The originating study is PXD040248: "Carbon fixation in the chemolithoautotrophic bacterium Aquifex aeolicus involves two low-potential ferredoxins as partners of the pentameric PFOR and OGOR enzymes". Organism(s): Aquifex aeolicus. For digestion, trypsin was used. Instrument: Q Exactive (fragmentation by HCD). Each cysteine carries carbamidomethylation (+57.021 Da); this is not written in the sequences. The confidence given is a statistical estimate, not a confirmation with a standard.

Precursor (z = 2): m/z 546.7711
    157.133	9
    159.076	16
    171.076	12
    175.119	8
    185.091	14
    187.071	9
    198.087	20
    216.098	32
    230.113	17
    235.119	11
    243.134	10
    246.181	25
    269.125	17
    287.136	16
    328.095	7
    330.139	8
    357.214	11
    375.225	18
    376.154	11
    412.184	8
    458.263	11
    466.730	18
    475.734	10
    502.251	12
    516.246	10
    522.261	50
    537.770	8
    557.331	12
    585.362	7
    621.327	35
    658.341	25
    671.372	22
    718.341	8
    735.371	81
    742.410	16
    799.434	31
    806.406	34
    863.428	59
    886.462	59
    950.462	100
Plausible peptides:
  AASGANVM(+15.99)EVK - confident, 99%
Monoisotopic mass: 1091.5281 Da
Precursor mass error: -0.4 ppm
Intensity explained: 85%
Bond coverage: 8 of 10
Protein: Chaperonin GroEL (groEL, O67943)
Protein positions: 107-117
Taxon: Aquifex aeolicus
Specificity: one end was not made by the enzyme
Order not shown by the fragments: V10-K11
What each peak is: 159.076 -> AS internal, 198.087 -> ASG-H2O internal, 216.098 -> ASG internal, 230.113 -> b3, 246.181 -> y2, 269.125 -> b4-H2O, 287.136 -> b4, 330.139 -> SGAN internal, 357.214 -> y3-H2O, 375.225 -> y3, 376.154 -> VM(+15.99)E internal, 458.263 -> y4-CH4SO, 466.730 -> y9-H2O(2+), 475.734 -> y9(2+), 502.251 -> y10-H2O(2+), 522.261 -> y4, 537.770 -> p-H2O(2+), 557.331 -> y5-CH4SO, 621.327 -> y5, 671.372 -> y6-CH4SO, 718.341 -> y6-NH3, 735.371 -> y6, 742.410 -> y7-CH4SO, 799.434 -> y8-CH4SO, 806.406 -> y7, 863.428 -> y8, 886.462 -> y9-CH4SO, 950.462 -> y9